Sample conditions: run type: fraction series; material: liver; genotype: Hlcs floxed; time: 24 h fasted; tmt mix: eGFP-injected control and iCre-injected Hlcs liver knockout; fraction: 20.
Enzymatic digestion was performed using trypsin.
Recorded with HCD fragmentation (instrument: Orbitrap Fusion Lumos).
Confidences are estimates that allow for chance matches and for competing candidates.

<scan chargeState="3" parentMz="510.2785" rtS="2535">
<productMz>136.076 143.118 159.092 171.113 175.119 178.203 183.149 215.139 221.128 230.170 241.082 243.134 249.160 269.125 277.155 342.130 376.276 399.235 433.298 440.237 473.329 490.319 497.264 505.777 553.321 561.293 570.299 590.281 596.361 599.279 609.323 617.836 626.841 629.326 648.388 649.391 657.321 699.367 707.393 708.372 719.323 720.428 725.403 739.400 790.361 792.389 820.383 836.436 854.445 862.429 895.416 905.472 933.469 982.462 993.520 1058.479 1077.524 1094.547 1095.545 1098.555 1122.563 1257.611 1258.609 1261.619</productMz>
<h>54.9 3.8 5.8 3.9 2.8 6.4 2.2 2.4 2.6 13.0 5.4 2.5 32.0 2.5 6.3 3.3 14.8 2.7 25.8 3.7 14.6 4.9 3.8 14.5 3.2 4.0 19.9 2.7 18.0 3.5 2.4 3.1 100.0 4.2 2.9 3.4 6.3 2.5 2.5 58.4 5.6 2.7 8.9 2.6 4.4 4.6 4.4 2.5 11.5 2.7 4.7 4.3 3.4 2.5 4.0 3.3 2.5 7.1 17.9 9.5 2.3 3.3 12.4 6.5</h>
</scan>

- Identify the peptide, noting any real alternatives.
  LYLEREEYGK(tmt), 0.99

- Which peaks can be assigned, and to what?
  136.076 immonium Y; 215.139 internal-LE-CO; 230.170 whole tag; 243.134 internal-LE; 249.160 a2; 277.155 b2; 376.276 y1; 399.235 internal-LER; 433.298 y2; 497.264 y6-NH3++; 505.777 y6++; 561.293 y7-H2O++; 570.299 y7++; 596.361 y3; 617.836 y8-H2O++; 626.841 y8++; 699.367 y9-H2O++; 707.393 y4-H2O; 708.372 y9++; 725.403 y4; 836.436 y5-H2O; 854.445 y5; 905.472 a7; 933.469 b7; 993.520 y6-NH3; 1122.563 y7-NH3